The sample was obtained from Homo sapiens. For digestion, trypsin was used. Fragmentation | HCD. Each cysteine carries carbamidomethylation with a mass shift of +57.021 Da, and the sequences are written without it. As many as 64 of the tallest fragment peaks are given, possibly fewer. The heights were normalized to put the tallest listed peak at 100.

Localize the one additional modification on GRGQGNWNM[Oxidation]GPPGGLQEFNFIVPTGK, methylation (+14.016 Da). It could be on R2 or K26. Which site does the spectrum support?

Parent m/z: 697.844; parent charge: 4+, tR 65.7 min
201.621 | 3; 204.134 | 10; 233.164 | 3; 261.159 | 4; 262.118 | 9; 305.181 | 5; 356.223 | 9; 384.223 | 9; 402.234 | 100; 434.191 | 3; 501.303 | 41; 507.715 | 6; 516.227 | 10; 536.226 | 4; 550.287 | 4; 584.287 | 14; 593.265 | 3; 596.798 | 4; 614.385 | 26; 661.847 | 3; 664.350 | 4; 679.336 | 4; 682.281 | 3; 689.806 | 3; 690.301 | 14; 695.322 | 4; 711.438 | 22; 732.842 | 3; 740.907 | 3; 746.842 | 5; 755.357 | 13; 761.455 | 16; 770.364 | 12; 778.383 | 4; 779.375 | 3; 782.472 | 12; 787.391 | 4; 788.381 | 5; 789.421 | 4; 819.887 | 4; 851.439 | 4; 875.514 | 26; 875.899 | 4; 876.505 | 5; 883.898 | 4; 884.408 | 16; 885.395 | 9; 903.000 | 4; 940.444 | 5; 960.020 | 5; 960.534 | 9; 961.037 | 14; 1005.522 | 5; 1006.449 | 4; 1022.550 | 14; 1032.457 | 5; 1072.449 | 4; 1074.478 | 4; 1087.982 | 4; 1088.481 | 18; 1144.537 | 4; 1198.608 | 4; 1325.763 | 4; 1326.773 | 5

Supporting ion data: y4 at 402.234, y5 at 501.303 and y6 at 614.385. Fit: R2, not K26. So it is R2: GR[Methyl]GQGNWNM[Oxidation]GPPGGLQEFNFIVPTGK.

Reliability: 99%
Labelled peaks: 204.134 y2, 305.181 y3, 402.234 y4, 201.621 y4++, 501.303 y5, 614.385 y6, 761.455 y7, 1022.550 y9, 584.287 b6, 770.364 b7, 884.408 b8, 516.227 b9++, 1088.481 b10, 593.265 b11++, 755.357 b15++, 883.898 b17++, 1087.982 b20++, 1144.537 b21++, 384.223 y4-H2O, 1005.522 y9-NH3, 434.191 b8-NH3++, 507.715 b9-NH3++, 536.226 b10-NH3++, 689.806 b14-H2O++, 690.301 b14-NH3++, 746.842 b15-NH3++, 233.164 internal-FI-CO, 261.159 internal-FI, 262.118 internal-FN